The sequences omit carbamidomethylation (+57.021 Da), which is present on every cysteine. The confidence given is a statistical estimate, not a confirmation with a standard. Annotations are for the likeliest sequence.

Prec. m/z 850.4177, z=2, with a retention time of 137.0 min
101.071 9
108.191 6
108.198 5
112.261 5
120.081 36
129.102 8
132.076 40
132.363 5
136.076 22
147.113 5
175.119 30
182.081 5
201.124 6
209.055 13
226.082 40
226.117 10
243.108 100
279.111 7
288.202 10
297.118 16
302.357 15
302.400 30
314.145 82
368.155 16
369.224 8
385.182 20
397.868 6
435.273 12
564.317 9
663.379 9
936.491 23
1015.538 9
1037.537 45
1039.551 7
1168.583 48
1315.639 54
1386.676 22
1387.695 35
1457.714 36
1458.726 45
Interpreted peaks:
* 101.071 = imm. Q
* 120.081 = imm. F
* 175.119 = y1
* 226.082 = b2-NH3
* 243.108 = b2
* 279.111 = int FM
* 288.202 = y2
* 297.118 = b3-NH3
* 314.145 = b3
* 368.155 = b4-NH3
* 385.182 = b4
* 435.273 = y3
* 564.317 = y4
* 663.379 = y5
* 936.491 = y7
* 1037.537 = y8
* 1168.583 = y9
* 1315.639 = y10
* 1386.676 = y11
* 1387.695 = y11 iso1
* 1457.714 = y12
* 1458.726 = y12 iso1
Best hit: NQAAFMTSWVEFLR [99%]
Modified residues: none | Formula: C78H114N20O21S | Calculated mass: 1698.8188 Da | Intensity explained: 77% | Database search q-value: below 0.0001 | Taxon: Mus musculus | Precursor neutral mass: 1698.821 Da | Order taken from the database: N1-Q2, S8-W9

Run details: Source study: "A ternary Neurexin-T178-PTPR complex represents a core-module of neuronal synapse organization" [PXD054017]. Species listed for the study: Mus musculus and Rattus norvegicus. The sample was digested using trypsin. Fragmentation was carried out by HCD.